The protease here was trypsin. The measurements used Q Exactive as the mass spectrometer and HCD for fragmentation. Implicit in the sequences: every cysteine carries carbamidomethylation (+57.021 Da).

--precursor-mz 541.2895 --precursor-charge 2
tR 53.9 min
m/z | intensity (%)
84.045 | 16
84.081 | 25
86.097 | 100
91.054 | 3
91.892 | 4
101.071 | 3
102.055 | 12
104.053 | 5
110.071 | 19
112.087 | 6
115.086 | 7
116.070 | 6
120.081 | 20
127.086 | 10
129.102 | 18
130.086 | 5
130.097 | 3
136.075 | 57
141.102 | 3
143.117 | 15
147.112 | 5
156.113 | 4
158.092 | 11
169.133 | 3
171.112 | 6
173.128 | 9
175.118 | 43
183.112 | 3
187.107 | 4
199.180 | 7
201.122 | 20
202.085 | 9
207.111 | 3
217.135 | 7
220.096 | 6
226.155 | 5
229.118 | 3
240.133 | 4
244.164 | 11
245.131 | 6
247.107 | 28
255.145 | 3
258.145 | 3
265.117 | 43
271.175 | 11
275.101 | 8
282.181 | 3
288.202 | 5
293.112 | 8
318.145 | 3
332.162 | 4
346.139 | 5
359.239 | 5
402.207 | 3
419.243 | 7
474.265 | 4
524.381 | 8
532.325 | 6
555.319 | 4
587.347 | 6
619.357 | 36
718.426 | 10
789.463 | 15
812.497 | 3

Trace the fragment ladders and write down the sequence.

The precursor at m/z 541.2895, charge 2+, has a neutral mass of 1080.564 Da.

y fragments, read from the C-terminus, starting with one water and one proton (19.018):
y1 175.118: +156.100 = R
y2 288.202: +113.084 = L/I
y3 419.243: +131.041 = M
y4 532.325: +113.082 = L/I
y5 619.357: +87.032 = S
y6 718.426: +99.069 = V
y7 789.463: +71.037 = A
Intact peptide (MH+) less the final y ion: 292.11 = a gap that could be E + Y

Combined: (292.11 Da)AVSLMLR. These steps give only the mass of each gap. Any L could be I.

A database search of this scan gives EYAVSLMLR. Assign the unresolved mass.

292.11 = EY (calculated 292.106)
Its calculated mass is 1080.564 Da, and the precursor gives 1080.564.

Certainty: 99%
Ions assigned: 84.045 Imm-E-18, 86.097 Imm-L/I, 102.055 a1, 104.053 Imm-M, 112.087 Imm-R-17, 136.075 Imm-Y, 143.117 int. AV-28, 158.092 y1-17, 171.112 int. AV, 173.128 int. SL-28, 175.118 y1, 183.112 int. SL-18, 187.107 int. VS, 201.122 int. SL, 217.135 int. LM-28, 240.133 int. AVS-18, 245.131 int. LM, 258.145 int. AVS, 265.117 a2, 271.175 y2-17, 275.101 b2-18, 288.202 y2, 293.112 b2, 332.162 int. SLM, 346.139 b3-18, 419.243 y3, 532.325 y4, 619.357 y5, 718.426 y6, 789.463 y7